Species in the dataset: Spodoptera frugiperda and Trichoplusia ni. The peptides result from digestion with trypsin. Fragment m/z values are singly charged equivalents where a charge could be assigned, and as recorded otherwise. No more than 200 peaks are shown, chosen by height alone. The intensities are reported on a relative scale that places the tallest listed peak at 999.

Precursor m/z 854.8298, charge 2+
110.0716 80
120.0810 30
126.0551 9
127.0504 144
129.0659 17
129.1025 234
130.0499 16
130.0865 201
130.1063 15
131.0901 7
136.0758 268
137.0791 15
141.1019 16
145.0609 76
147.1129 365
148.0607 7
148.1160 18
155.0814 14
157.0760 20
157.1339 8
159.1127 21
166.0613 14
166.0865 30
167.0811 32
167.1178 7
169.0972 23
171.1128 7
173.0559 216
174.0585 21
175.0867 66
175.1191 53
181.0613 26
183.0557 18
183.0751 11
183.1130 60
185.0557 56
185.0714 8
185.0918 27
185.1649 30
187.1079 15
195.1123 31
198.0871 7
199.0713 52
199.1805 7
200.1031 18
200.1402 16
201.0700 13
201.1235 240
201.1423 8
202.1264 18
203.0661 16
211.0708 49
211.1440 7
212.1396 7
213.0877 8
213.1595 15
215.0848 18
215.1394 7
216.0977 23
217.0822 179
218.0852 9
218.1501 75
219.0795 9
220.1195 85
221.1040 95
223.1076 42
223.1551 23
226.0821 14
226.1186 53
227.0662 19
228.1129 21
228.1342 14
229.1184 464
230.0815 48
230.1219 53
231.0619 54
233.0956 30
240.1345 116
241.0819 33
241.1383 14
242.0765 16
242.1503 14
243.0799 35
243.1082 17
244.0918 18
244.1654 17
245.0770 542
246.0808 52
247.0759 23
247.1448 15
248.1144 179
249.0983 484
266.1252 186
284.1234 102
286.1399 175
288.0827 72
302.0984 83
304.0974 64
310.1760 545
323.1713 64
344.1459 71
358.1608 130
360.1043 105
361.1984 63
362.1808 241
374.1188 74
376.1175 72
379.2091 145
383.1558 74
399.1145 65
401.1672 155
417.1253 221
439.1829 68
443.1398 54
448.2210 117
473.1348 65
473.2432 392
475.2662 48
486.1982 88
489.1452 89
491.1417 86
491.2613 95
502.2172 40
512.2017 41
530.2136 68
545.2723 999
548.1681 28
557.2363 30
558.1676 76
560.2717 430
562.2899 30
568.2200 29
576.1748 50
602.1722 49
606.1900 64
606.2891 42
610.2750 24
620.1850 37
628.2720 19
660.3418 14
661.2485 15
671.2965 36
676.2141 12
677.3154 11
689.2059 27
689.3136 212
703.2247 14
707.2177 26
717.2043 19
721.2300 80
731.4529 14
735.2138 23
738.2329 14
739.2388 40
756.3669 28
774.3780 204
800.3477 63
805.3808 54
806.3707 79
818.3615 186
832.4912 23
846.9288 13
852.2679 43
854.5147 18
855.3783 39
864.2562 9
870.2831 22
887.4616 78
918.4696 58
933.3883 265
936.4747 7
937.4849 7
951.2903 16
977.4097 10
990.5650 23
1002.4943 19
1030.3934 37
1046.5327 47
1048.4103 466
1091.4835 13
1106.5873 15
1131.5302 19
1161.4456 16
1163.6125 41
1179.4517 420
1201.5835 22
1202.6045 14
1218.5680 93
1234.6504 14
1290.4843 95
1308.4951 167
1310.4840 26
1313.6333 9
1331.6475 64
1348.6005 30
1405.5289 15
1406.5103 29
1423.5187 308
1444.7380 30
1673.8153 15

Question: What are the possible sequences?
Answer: GDIDEMDDEESYYK 99%

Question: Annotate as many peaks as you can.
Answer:
  147.1129 y1
  310.1760 y2
  473.2432 y3
  560.2717 y4
  689.3136 y5
  818.3615 y6
  933.3883 y7
  1048.4103 y8
  1179.4517 y9
  1308.4951 y10
  1423.5187 y11
  173.0559 b2
  286.1399 b3
  401.1672 b4
  530.2136 b5
  661.2485 b6
  129.1025 y1-H2O
  130.0865 y1-NH3
  800.3477 y6-H2O
  1030.3934 y8-H2O
  1161.4456 y9-H2O
  1290.4843 y10-H2O
  383.1558 b4-H2O
  512.2017 b5-H2O
  145.0609 a2
  502.2172 a5
  344.1459 int(DID)
  358.1608 int(IDE)
  360.1043 int(DDE)
  374.1188 int(DEE)
  376.1175 int(DEM)
  489.1452 int(DDEE)
  491.1417 int(DEMD)
  136.0758 immonium Y
  130.1063 y1-H2O iso1
  131.0901 y1-NH3 iso1
  137.0791 immonium Y iso1
  148.1160 y1 iso1
  174.0585 b2 iso1